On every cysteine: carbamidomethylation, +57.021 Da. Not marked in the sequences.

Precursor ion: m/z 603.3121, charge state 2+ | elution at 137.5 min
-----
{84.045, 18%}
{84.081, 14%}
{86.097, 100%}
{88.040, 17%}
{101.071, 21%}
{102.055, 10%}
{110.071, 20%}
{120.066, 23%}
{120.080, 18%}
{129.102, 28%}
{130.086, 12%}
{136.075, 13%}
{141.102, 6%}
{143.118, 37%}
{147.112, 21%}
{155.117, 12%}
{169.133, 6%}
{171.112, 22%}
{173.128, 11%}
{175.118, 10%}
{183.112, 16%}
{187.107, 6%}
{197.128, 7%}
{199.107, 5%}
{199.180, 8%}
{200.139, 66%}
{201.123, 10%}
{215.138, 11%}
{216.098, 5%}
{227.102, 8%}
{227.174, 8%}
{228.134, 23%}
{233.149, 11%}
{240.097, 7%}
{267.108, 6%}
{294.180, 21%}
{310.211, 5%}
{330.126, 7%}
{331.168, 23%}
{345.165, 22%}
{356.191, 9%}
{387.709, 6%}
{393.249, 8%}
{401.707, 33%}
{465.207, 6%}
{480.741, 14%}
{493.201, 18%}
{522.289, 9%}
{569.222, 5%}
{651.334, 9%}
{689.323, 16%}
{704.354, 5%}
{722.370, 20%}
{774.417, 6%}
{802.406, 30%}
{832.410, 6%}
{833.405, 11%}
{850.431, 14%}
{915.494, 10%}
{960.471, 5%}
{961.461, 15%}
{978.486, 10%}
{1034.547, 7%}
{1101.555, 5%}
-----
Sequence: NLQQAEEVFK (very high)
Modifications: none
Theoretical neutral mass: 1204.6088 Da
Error: +0.7 ppm
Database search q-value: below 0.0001
Source protein: Neurofilament medium chain b (nefmb, B0S553)
Residues: 258-267
Protein's organism: Danio rerio
Labelled peaks: 84.045: Imm-E-H2O, 84.081: Imm-K-NH3, 86.097: Imm-L/I, 101.071: Imm-Q, 102.055: Imm-E, 120.080: Imm-F, 129.102: y1-H2O, 130.086: y1-NH3, 147.112: y1, 200.139: a2, 228.134: b2, 294.180: y2, 330.126: int AEE, 356.191: b3, 393.249: y3, 480.741: y8-H2O++, 522.289: y4, 651.334: y5, 704.354: y6-H2O, 722.370: y6, 832.410: y7-H2O, 833.405: y7-NH3, 850.431: y7, 960.471: y8-H2O, 961.461: y8-NH3, 978.486: y8

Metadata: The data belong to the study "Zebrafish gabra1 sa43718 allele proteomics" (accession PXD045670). Species: Danio rerio. Recorded for this sample: material: whole brain homogenate. Digested with trypsin. What were the spectra measured on? Q Exactive.